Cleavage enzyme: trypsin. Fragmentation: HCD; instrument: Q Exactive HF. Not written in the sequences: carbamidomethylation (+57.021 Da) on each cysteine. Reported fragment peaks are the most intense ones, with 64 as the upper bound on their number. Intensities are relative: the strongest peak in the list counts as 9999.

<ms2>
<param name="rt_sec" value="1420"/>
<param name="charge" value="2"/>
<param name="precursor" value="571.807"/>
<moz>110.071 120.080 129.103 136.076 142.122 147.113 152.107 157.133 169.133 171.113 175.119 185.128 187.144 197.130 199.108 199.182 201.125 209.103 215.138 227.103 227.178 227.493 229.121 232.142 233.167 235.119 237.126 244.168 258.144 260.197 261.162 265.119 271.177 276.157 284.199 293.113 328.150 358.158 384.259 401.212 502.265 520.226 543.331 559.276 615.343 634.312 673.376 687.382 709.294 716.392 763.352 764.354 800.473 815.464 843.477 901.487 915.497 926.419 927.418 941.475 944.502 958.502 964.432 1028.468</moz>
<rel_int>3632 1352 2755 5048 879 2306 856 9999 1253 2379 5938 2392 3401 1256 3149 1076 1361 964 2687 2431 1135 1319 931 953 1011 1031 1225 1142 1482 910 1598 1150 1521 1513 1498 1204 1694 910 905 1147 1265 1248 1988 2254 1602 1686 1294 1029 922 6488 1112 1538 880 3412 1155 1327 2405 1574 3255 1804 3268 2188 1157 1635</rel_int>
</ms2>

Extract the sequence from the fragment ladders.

Given a precursor m/z of 571.807 and a charge of 2+, the neutral mass equals 1141.599 Da.

y series, read from the C-terminus, beginning at water plus a proton (19.018):
y1 175.119: +156.101 = R
y3 401.212: +226.093 = possibly E + P (order not shown)
y4 502.265: +101.053 = T
y5 615.343: +113.078 = L/I
y6 716.392: +101.049 = T
y7 815.464: +99.072 = V
y8 944.502: +129.038 = E
Remaining mass between the last y ion and MH+: 198.10 = possibly P + T (order not shown)

Take a proton (1.007) as the start and read the b series from the N-terminus:
b2 199.108: +198.101 = possibly P + T (order not shown)
b3 328.150: +129.042 = E

What the steps support is [198.101]EVTLT[226.093]R; they leave the rest open. L = Leu or Ile.

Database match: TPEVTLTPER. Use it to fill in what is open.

TP weighs 198.100, for the gap of 198.101.
PE weighs 226.095, for the gap of 226.093.
Calculated mass 1141.598 Da; observed 1141.599 Da.

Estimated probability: 0.99
Interpreted peaks:
175.119 y1
401.212 y3
502.265 y4
615.343 y5
716.392 y6
815.464 y7
944.502 y8
199.108 b2
328.150 b3
171.113 a2